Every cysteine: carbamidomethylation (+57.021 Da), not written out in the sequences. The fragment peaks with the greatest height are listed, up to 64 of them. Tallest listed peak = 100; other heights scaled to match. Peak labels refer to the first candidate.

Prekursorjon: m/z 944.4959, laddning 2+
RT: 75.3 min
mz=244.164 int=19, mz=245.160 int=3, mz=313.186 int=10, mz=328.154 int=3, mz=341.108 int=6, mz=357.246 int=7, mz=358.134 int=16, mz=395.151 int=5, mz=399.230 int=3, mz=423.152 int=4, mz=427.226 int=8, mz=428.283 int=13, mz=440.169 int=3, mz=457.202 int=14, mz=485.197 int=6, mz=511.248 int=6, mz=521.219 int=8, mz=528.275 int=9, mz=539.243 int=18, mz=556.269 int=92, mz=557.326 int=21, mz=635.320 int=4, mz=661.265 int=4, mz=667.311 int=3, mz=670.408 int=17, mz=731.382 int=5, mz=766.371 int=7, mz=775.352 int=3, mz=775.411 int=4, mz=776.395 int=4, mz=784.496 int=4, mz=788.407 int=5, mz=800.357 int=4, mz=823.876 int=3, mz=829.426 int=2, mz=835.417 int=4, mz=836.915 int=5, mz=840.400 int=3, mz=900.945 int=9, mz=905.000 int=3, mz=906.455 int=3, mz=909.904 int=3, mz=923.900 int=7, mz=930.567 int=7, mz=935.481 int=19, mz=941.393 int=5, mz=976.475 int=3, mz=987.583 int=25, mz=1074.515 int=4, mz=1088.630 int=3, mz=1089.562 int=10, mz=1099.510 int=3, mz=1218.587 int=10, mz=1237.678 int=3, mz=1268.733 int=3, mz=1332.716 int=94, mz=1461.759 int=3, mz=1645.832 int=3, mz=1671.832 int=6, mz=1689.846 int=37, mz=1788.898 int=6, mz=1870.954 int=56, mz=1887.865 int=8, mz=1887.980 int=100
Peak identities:
y2: 244.16
b3: 313.19
y3: 357.25
int. NNE: 358.13
a4: 399.23
b4: 427.23
y4: 428.28
int. VNNE: 457.20
a5: 528.28
b5-NH3: 539.24
b5: 556.27
y5: 557.33
b6-H2O: 635.32
y6: 670.41
y13++: 731.38
y14++: 788.41
b7: 800.36
y15-NH3++: 836.92
y8: 930.57
precursor-H2O++: 935.48
b9-NH3: 941.39
y9: 987.58
y10: 1088.63
b11: 1218.59
y12: 1332.72
y13: 1461.76
y15-H2O: 1671.83
y15: 1689.85
y16: 1788.90
precursor: 1887.98
Best match: VVNNEPM[Oxidation]TGFLIEAIPK
Probability: 99%
Lower-ranked matches: -
Modified residues: oxidation on M7
Precursor mass error: -2.1 ppm
Matched intensity: 74%
Bond coverage: 13 of 16
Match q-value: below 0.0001
Order not shown by the fragments: P6-M7, F10-L11, P16-K17

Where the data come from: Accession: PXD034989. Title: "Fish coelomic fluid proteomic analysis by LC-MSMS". enzyme=trypsin. Instrument | timsTOF Pro.